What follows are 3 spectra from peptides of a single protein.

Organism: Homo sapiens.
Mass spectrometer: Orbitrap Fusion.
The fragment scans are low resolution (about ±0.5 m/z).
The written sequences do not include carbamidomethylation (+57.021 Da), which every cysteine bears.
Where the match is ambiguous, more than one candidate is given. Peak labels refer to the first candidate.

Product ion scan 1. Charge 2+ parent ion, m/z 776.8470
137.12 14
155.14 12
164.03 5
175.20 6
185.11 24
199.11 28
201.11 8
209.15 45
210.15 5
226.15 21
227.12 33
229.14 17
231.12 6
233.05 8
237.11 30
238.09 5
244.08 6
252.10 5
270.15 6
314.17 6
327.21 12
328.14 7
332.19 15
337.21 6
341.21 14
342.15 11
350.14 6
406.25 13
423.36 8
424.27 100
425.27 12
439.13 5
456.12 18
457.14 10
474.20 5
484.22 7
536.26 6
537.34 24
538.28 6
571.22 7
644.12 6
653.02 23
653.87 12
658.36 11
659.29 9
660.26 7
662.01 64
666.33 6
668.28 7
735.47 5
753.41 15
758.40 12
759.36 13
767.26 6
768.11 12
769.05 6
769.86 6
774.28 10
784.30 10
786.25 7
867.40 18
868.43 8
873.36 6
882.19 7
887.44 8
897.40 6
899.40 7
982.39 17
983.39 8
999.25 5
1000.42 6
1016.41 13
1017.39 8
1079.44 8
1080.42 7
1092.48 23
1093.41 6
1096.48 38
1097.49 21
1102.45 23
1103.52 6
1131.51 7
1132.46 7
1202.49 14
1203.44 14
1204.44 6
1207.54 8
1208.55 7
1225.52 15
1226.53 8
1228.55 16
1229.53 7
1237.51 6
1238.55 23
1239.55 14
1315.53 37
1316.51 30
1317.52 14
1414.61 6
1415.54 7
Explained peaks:
ion	m/z
y1 +K[+8.0142]	155.14
y2 +A	226.15
y3 +T	327.21
y4 +P	424.27
y5 +L	537.34
y6 +E	666.33
y7 +S	753.41
y8 +N	867.40
y9 +D	982.39
y10 +N	1096.48
y11 +E	1225.52
y12++ +P	662.01
b2 +DD	231.12
b4 +PE	457.14
b5 +N	571.22
b9	1016.41
y1-H2O	137.12
y2-NH3	209.15
y4-H2O	406.25
y7-H2O	735.47
y10-NH3	1079.44
y11-H2O	1207.54
b4-H2O	439.13
b6-H2O	668.28
b9-NH3	999.25
precursor-H2O++	768.11
y4 M+1	425.27
y5 M+1	538.28
y8 M+1	868.43
y9 M+1	983.39
b9 M+1	1017.39
y10 M+1	1097.49
Interpretation: DDPENDNSELPTAK[+8.0142], high

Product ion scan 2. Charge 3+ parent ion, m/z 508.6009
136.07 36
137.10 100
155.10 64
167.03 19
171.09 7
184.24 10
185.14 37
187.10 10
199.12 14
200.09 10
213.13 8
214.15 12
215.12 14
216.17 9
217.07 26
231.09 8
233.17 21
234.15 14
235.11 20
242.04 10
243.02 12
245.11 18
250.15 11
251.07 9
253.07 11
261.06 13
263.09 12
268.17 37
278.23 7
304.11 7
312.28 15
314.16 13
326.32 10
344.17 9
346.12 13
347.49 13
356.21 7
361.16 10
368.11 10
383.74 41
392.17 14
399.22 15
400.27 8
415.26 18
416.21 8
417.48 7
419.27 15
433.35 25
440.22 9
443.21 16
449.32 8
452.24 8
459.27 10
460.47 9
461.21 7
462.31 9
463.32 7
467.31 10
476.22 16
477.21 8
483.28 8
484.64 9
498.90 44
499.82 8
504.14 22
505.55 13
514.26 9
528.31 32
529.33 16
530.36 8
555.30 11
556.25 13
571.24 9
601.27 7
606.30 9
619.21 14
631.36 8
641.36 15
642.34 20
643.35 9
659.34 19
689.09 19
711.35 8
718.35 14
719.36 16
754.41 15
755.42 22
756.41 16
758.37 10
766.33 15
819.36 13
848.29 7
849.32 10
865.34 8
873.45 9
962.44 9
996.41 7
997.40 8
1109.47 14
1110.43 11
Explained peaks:
ion	m/z
y1 +K[+8.0142]	155.10
y2 +L	268.17
y3 +F	415.26
y4 +L	528.31
y5 +M	659.34
y6 +V	758.37
y7 +D	873.45
y10++ +K[+8.0142]DH	631.36
y11++ +D	689.09
b2 +FD	263.09
b3 +K[+8.0142]	399.22
b4 +D	514.26
b5++ +H	326.32
b6 +D	766.33
b6++	383.74
b7 +V	865.34
b7++	433.35
b8 +M	996.41
b8++	498.90
b9 +L	1109.47
b9++	555.30
y1-H2O	137.10
y2-H2O	250.15
y5-H2O	641.36
y5-NH3	642.34
b7-NH3	848.29
a2	235.11
y5-NH3 M+1	643.35
b9 M+1	1110.43
Interpretation: FDK[+8.0142]DHDVMLFLK[+8.0142], high

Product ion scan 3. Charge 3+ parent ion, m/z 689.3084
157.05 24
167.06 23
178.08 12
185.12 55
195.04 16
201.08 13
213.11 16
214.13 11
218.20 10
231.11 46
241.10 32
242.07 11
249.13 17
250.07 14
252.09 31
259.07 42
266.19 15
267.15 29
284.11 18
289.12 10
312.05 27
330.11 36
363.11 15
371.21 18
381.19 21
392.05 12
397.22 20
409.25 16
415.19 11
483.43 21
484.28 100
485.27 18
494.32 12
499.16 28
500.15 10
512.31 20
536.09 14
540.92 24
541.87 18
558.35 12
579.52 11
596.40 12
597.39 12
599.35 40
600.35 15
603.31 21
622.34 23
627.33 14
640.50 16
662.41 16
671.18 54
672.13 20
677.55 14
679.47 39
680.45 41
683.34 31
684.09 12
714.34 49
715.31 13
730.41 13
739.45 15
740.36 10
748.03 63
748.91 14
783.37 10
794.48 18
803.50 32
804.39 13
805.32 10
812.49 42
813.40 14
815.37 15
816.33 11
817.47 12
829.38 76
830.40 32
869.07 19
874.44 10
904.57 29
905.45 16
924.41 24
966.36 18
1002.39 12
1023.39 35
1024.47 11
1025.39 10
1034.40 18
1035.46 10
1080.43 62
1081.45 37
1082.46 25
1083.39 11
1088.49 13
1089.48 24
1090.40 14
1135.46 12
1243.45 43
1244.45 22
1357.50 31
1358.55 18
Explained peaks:
ion	m/z
y1 +R[+10.0083]	185.12
y2 +V	284.11
y3 +S	371.21
y4 +L	484.28
y5 +D	599.35
y6 +D	714.34
y7 +D	829.38
y8 +H	966.36
y9 +G	1023.39
y9++	512.31
y10 +G	1080.43
y10++	540.92
y11 +Y	1243.45
y11++	622.34
y12 +N	1357.50
y12++	679.47
y13++ +H	748.03
y14++ +E	812.49
y15++ +I	869.07
y16++ +A	904.57
b2 +EE	259.07
b3 +A	330.11
y1-H2O	167.06
y2-H2O	266.19
y2-NH3	267.15
b2-H2O	241.10
b3-H2O	312.05
a2	231.11
precursor-H2O+++	683.34
y4 M+1	485.27
y5 M+1	600.35
y6 M+1	715.31
y7 M+1	830.40
y9 M+1	1024.47
y10 M+1	1081.45
y11 M+1	1244.45
y12 M+1	1358.55
Interpretation: EEAIEHNYGGHDDDLSVR[+10.0083], high

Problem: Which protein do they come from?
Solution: Ubiquitin carboxyl-terminal hydrolase 7 (USP7, Q93009).

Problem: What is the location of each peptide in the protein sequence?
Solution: EEAIEHNYGGHDDDLSVR (491-508), FDKDHDVMLFLK (679-690), DDPENDNSELPTAK (771-784).

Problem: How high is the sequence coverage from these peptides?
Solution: 44 of 1102 residues; coverage 4%.